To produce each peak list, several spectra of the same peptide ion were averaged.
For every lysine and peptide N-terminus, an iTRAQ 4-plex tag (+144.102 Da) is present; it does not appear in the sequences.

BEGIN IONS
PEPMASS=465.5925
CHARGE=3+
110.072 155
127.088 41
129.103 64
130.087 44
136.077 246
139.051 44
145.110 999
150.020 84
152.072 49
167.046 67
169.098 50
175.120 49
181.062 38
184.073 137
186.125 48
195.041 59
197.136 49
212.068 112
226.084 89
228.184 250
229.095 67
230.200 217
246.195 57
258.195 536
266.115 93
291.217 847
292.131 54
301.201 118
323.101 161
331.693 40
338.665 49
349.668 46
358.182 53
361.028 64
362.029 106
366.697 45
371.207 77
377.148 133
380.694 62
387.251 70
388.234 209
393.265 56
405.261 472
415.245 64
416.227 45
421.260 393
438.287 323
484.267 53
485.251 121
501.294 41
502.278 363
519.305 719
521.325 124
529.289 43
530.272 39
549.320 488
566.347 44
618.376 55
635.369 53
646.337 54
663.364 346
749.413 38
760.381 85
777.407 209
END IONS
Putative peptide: LYQNNVNNK [firm]
PTMs: only the fixed ones
Bond coverage: 8 of 8
Residues whose order the peaks leave open: none
Labelled peaks:
136.08,imm Y
145.11,intact tag
229.10,internal NN
230.20,a1
258.20,b1
291.22,y1
292.13,internal YQ
387.25,y2-H2O
388.23,y2-NH3
393.27,a2
405.26,y2
421.26,b2
501.29,y3-H2O
502.28,y3-NH3
519.31,y3
521.33,a3
549.32,b3
618.38,y4
635.37,a4
646.34,b4-NH3
663.36,b4
749.41,a5
760.38,b5-NH3
777.41,b5

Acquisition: This one is from Plasmodium falciparum. Peptide fragmentation: HCD.